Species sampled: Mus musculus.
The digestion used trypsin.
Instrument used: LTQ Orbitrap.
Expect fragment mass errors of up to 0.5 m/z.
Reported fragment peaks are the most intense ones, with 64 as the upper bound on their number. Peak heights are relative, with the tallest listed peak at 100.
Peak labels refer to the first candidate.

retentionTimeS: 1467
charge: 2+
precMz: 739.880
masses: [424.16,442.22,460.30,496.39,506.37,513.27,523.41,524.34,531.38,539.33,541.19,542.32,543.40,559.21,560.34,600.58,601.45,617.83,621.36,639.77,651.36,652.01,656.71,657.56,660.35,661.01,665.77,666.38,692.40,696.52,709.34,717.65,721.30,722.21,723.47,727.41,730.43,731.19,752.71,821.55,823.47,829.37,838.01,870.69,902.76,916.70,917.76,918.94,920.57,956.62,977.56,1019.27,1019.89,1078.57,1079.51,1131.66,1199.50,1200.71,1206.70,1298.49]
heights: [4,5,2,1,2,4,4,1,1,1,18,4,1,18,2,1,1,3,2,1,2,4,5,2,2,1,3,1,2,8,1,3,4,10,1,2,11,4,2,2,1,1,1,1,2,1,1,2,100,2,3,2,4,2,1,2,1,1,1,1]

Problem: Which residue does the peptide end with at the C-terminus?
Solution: Arginine, i.e. R.

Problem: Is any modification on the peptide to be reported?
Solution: Yes. To be listed: a heavy SILAC label on R13.

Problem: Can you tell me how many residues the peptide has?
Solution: The peptide is 13 residues long.

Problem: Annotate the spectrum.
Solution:
m/z 523.41: y4
m/z 752.71: y6
m/z 920.57: y8
m/z 1019.89: y9
m/z 559.21: b5
m/z 442.22: b4-18
m/z 541.19: b5-18
m/z 730.43: p-18(2+)
m/z 524.34: y4 13C
m/z 560.34: b5 13C

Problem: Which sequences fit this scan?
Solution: EDSQVPATQTLQR(+6.02) [confident]

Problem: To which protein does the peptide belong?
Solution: A-kinase anchor protein 12 (Akap12, Q9WTQ5), residues 1031 to 1043.

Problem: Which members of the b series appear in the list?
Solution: b5.

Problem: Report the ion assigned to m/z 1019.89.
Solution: The peak at m/z 1019.89 is the ion y9, which here means the last 9 residues (VPATQTLQR), charge 1+.

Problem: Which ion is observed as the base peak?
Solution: It is y8 at m/z 920.57: the last 8 residues (PATQTLQR), charge 1+.